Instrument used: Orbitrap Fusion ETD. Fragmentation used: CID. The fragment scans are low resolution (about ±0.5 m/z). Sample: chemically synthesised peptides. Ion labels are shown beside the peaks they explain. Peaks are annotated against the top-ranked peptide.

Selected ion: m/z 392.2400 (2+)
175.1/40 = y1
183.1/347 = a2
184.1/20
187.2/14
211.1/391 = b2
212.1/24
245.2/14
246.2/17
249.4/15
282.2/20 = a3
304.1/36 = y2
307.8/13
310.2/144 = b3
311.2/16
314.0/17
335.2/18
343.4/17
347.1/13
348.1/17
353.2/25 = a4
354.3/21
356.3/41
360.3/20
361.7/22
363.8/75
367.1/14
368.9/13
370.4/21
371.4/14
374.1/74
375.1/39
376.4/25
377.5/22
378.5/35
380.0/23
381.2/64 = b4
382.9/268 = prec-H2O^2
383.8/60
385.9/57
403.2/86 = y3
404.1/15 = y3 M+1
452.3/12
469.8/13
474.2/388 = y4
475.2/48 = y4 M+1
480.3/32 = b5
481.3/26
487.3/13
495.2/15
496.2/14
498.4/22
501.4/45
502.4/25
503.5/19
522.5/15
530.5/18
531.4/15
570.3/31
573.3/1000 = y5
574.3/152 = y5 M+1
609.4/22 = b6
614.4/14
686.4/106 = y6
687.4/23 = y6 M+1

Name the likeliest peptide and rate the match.
PLVAVER (confidence 99%)

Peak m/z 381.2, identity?
Identity of m/z 381.2: b4 - the first 4 residues (PLVA), charge 1+.